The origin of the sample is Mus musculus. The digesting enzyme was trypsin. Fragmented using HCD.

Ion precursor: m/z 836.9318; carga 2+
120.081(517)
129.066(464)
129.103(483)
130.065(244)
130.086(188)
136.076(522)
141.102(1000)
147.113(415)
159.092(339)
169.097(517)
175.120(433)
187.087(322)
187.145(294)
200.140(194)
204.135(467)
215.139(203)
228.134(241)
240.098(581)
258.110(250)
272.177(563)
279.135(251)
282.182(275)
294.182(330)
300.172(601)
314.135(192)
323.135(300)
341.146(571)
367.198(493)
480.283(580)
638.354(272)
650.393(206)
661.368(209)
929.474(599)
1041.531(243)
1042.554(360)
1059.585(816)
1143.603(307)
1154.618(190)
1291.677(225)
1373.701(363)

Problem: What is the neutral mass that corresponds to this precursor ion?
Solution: 1671.849 Da [(m/z − 1.00728) × 2].

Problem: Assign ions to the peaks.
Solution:
ion	m/z
F immonium	120.081
y1-H2O	129.103
y1-NH3	130.086
Y immonium	136.076
y1	147.113
W immonium	159.092
a2	272.177
y2	294.182
b2	300.172
y4	480.283
y6	638.354
y8	929.474
y9	1042.554
y10	1143.603
y12	1373.701

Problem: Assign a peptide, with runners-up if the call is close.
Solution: LWTETIYQSASVFK - very high, 99%

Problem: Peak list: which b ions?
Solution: b2.

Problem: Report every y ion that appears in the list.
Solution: y1, y2, y4, y6, y8, y9, y10 and y12.

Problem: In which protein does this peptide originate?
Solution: SEC14-like protein 1 (Sec14l1, A8Y5H7), residues 519 to 532.